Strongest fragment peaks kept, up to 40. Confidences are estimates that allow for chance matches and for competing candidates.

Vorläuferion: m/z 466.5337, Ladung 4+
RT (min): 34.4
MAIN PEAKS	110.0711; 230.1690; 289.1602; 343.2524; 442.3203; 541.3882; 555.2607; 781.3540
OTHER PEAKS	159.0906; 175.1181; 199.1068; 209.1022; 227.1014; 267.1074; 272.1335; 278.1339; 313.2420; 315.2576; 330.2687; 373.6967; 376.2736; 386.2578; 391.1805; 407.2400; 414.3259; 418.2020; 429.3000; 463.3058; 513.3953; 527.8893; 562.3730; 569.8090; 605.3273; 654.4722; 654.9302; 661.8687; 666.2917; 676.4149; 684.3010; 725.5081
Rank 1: (+229.16)-IVVLAK(+229.16)PEHENR [0.99]
Molecular formula: C78[13C]8H145N21[15N]2O22 | Theoretical neutral mass: 1862.1144 Da | Mass error: -4.6 ppm | Explained intensity: 88% | Bonds covered: 11 of 11 | Source protein: Phosphatidylinositol 3,4,5-trisphosphate 5-phosphatase 1 (Inpp5d, Q9ES52) | Taxon: Mus musculus | Neutral mass: 1862.106 Da | Order taken from the database: none
Fragment annotation:
230.17: whole tag
442.32: b2
541.39: b3
343.25: b1
781.35: y6
110.07: imm. H
555.26: y4
289.16: y2
429.30: internal AK(+229.16)
654.47: b4
175.12: y1
605.33: y8(2+)
278.13: y4(2+)
418.20: y3
661.87: y9(2+)
315.26: a1
391.18: y6(2+)
569.81: y7(2+)
267.11: internal EH
272.13: y2-NH3
684.30: y5
199.11: internal PE-CO
513.40: a3
414.33: a2
725.51: b5
666.29: y5-H2O
654.93: b8(2+)
227.10: internal PE

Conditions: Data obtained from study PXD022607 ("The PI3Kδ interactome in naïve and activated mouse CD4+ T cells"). Organism(s): Mus musculus. Recorded for this sample: material: CD4+ T cell blasts; extract: streptavidin affinity purification; mixed: p110δ-AviTag vs control pull-down, unstimulated vs TCR-stimulated. Digestion was done with trypsin. Spectra were acquired by HCD fragmentation; the instrument was Q Exactive Plus.